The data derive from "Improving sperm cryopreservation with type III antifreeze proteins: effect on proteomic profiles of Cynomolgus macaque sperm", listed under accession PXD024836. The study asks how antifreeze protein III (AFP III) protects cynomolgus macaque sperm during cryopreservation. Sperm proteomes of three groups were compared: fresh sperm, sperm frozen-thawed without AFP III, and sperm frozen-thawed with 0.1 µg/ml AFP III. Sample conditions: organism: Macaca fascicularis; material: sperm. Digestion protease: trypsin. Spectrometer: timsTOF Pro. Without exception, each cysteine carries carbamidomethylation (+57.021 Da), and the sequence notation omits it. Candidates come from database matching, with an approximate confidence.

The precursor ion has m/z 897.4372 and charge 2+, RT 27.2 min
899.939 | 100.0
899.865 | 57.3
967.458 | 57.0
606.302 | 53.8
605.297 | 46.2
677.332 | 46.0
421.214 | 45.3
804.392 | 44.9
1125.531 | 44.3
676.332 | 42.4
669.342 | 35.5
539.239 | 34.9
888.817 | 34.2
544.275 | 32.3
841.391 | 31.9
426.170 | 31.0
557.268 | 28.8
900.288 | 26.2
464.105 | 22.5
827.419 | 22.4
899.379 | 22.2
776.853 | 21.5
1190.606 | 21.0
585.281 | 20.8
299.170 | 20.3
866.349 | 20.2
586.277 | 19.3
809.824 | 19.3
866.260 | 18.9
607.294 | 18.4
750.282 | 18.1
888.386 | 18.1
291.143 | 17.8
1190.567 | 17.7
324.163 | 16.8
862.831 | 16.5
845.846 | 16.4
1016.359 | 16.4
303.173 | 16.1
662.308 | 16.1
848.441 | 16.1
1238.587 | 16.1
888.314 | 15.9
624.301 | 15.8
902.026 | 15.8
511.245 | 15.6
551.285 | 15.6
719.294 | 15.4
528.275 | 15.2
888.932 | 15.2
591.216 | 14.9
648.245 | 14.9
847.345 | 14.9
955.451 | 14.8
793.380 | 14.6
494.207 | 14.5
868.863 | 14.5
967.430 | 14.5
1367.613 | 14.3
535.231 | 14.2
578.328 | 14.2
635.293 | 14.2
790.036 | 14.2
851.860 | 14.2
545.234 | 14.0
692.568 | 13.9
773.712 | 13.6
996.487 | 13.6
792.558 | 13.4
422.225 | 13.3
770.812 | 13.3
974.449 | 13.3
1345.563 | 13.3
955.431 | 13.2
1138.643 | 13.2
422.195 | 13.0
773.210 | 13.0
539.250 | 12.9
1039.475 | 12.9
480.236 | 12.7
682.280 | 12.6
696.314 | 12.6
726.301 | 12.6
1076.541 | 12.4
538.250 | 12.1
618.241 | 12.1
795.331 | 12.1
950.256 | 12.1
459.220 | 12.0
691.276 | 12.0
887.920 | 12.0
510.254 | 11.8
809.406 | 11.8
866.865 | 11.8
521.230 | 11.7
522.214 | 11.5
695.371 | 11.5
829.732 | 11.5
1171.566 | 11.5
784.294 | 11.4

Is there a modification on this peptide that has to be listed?
No reportable modification.

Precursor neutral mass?
1792.860 Da, the result of (m/z minus 1.00728) times 2.

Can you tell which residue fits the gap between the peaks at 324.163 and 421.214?
Here the gap is 97.051, a match for proline (P) with its residue mass of 97.053.

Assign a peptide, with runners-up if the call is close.
IQGQELSAYQAPSPPAH
How sure: almost certain

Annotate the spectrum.
y9	967.458
y6	605.297
y4	421.214
y8	804.392
y11	1125.531
y7	676.332
b6	669.342
b8	827.419
y15++	776.853
b3	299.170
y3	324.163
y12	1238.587
y10-NH3++	511.245
precursor-NH3++	888.932
b5-NH3	539.250
b5-H2O	538.250
b8-H2O	809.406
b11-H2O	1171.566

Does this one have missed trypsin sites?
No missed sites.

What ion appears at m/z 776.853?
m/z 776.853 is y15++: the last 15 residues (GQELSAYQAPSPPAH), charge 2+.

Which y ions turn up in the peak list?
y3, y4, y6, y7, y8, y9, y11, y12 and y15.